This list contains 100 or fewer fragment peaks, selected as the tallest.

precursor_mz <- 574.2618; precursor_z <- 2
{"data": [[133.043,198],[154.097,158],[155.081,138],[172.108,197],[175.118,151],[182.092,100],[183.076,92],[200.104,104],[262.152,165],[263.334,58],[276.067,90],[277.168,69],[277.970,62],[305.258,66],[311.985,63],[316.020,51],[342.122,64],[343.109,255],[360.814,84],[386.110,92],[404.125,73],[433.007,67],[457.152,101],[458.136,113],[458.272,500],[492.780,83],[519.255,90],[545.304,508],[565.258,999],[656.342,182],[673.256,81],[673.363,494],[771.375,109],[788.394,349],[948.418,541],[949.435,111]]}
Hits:
  QAC(cam)DQSPVSR (confidence 99%)
PTMs: carbamidomethylation on C3
Precursor error: +0.2 ppm
Cleavages seen: 7 of 9
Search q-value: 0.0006
From protein: ADAMTS-like 3 (Adamtsl3, G3UXC7)
Location: 635-644
Protein's organism: Mus musculus
Order not fixed by the main ion series: Q1-A2, P7-V8
Marked peaks: 175.12 is y1, 262.15 is y2, 458.27 is y4, 545.30 is y5, 673.36 is y6, 788.39 is y7, 948.42 is y8, 200.10 is b2, 656.34 is y6-NH3, 771.38 is y7-NH3, 182.09 is b2-H2O, 183.08 is b2-NH3, 342.12 is b3-H2O, 343.11 is b3-NH3, 457.15 is b4-H2O, 458.14 is b4-NH3, 172.11 is a2, 565.26 is parent-H2O++, 276.07 is int(C(cam)D), 404.13 is int(C(cam)DQ), 133.04 is immonium C(cam)

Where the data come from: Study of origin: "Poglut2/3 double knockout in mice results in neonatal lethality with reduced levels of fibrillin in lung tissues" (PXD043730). Species of origin: Mus musculus. The digestion used trypsin. Acquired on Q Exactive with HCD.